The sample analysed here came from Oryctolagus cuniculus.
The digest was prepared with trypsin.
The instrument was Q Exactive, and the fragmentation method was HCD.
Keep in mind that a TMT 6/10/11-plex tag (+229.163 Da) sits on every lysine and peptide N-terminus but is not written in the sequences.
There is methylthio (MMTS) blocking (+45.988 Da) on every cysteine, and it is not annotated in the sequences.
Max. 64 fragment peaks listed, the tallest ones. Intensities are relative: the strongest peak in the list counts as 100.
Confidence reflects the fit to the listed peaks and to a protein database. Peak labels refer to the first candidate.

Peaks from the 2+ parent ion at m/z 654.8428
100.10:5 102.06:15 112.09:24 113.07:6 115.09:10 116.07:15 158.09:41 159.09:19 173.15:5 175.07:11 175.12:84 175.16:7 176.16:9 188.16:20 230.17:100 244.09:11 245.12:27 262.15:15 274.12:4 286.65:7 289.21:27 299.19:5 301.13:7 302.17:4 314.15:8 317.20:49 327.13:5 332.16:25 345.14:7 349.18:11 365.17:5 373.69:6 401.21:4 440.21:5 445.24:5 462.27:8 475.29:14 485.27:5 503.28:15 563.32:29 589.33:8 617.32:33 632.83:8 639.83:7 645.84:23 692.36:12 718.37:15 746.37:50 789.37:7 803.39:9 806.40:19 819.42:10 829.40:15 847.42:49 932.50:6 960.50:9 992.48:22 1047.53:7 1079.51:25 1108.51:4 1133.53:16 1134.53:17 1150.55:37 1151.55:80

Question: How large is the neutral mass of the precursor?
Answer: The m/z less the proton mass (1.00728), all multiplied by 2, is 1307.671 Da.

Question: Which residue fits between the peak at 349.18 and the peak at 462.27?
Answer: The two peaks differ by 113.09; this matches leucine or isoleucine (L/I), residue mass 113.08.

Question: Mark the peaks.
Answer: 175.12 [y1+] | 262.15 [y2+] | 349.18 [y3+] | 462.27 [y4+] | 563.32 [y5+] | 692.36 [y6+] | 806.40 [y7+] | 992.48 [y8+] | 317.20 [b1+] | 503.28 [b2+] | 617.32 [b3+] | 746.37 [b4+] | 847.42 [b5+] | 960.50 [b6+] | 1047.53 [b7+] | 158.09 [y1-NH3+] | 245.12 [y2-NH3+] | 332.16 [y3-NH3+] | 445.24 [y4-NH3+] | 789.37 [y7-NH3+] | 485.27 [b2-H2O+] | 829.40 [b5-H2O+] | 289.21 [a1+] | 475.29 [a2+] | 589.33 [a3+] | 718.37 [a4+] | 819.42 [a5+] | 932.50 [a6+] | 645.84 [parent-H2O++] | 175.07 [int. SS] | 244.09 [int. NE] | 301.13 [int. WN] | 302.17 [int. TLS] | 327.13 [int. NET-H2O] | 345.14 [int. NET] | 102.06 [Imm-E] | 112.09 [Imm-R-NH3] | 159.09 [Imm-W] | 230.17 [tag ion]

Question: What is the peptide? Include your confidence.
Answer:
1) SWNETLSSR (99%)